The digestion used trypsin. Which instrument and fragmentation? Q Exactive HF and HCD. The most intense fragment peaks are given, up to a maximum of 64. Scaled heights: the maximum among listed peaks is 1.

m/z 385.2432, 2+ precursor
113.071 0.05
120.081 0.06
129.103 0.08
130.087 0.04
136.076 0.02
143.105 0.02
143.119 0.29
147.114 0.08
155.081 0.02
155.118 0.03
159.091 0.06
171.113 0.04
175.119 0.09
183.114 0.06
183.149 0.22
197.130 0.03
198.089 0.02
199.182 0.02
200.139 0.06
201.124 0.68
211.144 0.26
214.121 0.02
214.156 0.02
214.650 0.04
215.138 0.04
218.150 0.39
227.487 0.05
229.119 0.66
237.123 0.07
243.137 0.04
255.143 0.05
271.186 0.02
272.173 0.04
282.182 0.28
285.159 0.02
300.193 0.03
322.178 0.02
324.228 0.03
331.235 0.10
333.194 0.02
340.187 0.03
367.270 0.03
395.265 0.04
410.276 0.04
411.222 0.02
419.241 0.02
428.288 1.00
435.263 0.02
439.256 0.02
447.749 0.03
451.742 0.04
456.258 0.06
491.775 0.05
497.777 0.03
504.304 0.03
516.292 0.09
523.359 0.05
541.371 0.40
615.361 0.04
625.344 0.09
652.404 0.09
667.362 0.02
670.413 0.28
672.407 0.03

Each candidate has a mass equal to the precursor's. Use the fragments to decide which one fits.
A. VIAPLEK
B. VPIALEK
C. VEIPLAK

C; VEIPLAK. Match counts for b and y ions: 2 for A, 3 for B and 10 for C.

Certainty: confident, 99%
Fragment matches: 129.103 = y1-18, 130.087 = y1-17, 147.114 = y1, 183.149 = int(IP-28), 200.139 = y2-18, 201.124 = a2, 211.144 = int(IP), 214.650 = y4^2, 218.150 = y2, 229.119 = b2, 271.186 = y5^2, 282.182 = int(PLA), 322.178 = int(EIP-18), 324.228 = int(IPL), 331.235 = y3, 340.187 = int(EIP), 395.265 = int(IPLA), 410.276 = y4-18, 428.288 = y4, 439.256 = b4, 541.371 = y5, 652.404 = y6-18, 670.413 = y6